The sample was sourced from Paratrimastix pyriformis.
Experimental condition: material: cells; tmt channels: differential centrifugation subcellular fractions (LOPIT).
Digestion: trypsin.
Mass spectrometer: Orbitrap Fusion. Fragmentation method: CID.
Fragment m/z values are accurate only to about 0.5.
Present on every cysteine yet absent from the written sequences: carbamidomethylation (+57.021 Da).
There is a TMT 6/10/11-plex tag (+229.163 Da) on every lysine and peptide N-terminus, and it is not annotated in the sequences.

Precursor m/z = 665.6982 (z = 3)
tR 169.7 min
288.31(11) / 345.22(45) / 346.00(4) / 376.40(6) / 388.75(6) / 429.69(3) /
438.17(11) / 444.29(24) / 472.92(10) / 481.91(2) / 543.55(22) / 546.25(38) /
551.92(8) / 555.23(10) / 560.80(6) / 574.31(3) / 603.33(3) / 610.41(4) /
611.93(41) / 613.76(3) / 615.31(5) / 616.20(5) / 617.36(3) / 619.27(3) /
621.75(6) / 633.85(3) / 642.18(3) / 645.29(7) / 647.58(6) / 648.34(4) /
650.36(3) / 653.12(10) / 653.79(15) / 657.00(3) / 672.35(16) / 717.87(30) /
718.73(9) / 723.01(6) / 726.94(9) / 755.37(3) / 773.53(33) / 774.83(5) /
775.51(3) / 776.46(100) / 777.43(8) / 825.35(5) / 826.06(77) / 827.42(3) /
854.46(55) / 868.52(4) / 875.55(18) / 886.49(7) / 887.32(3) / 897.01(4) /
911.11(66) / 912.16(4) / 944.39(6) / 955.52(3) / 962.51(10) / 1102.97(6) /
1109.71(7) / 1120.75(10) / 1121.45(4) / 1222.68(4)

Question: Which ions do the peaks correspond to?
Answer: 288.31 (y(2) +IR), 345.22 (y(3) +G), 444.29 (y(4) +V), 543.55 (y(5) +V), 672.35 (y(6) +E), 773.53 (y(7) +T), 1120.75 (y(10) +SFL), 560.80 (y(10)^2+), 610.41 (y(11)^2+ +V), 875.55 (b(6)), 962.51 (b(7) +S), 1109.71 (b(8) +F), 555.23 (b(8)^2+), 1222.68 (b(9) +L), 611.93 (b(9)^2+), 726.94 (b(11)^2+ +TE), 826.06 (b(13)^2+ +VV), 854.46 (b(14)^2+ +G), 911.11 (b(15)^2+ +I), 546.25 (b(8)-H2O^2+), 717.87 (b(11)-H2O^2+), 776.46 (b(5) or b(12)^2+)

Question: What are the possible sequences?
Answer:
* ETANMVSFLTEVVGIR	99%

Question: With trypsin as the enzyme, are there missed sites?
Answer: No missed sites.

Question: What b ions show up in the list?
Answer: b6, b7, b8, b9, b11, b13, b14 and b15.